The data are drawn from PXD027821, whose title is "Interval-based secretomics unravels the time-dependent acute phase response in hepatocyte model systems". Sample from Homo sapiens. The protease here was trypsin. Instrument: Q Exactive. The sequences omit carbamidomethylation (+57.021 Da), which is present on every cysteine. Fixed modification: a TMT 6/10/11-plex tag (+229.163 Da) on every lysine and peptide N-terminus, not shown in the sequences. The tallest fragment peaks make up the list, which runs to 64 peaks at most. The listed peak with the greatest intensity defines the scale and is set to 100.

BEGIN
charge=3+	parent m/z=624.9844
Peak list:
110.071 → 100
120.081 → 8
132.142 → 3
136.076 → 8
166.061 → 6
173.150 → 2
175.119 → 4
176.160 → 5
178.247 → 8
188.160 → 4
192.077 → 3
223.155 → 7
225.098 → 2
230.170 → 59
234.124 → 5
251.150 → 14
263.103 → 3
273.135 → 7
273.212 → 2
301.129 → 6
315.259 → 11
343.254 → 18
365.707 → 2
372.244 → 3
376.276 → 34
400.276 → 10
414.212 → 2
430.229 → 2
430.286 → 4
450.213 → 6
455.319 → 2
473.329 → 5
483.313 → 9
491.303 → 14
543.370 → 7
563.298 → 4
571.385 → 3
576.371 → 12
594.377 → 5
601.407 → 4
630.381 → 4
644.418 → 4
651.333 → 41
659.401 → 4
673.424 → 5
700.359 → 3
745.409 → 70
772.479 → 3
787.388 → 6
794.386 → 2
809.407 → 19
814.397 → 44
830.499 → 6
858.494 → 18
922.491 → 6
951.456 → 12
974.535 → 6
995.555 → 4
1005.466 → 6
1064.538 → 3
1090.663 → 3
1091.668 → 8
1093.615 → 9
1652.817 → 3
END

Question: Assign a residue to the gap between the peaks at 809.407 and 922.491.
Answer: A residue mass of 113.084, that of leucine or isoleucine (L/I), matches the observed gap of 113.084.

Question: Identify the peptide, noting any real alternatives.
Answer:
* LGM[Oxidation]FDLHYCDK [firm, 99%]

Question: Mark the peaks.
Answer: 110.071: Imm-H, 120.081: Imm-F, 136.076: Imm-Y, 223.155: int LH-CO, 230.170: whole tag, 251.150: int LH, 263.103: int FD, 273.135: int HY-CO, 301.129: int HY, 315.259: a1, 343.254: b1, 376.276: y1, 400.276: b2, 414.212: int LHY, 483.313: b3-CH4SO, 491.303: y2, 630.381: b4-CH4SO, 651.333: y3, 745.409: b5-CH4SO, 809.407: b5, 814.397: y4, 858.494: b6-CH4SO, 922.491: b6, 951.456: y5, 995.555: b7-CH4SO, 1064.538: y6

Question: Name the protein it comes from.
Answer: Alpha-1-antiproteinase (SERPINA1, P34955, Bos taurus), residues 246 to 256.

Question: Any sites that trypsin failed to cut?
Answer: Missed sites: 0.

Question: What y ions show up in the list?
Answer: y1, y2, y3, y4, y5 and y6.

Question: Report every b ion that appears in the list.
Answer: b1, b2, b5 and b6.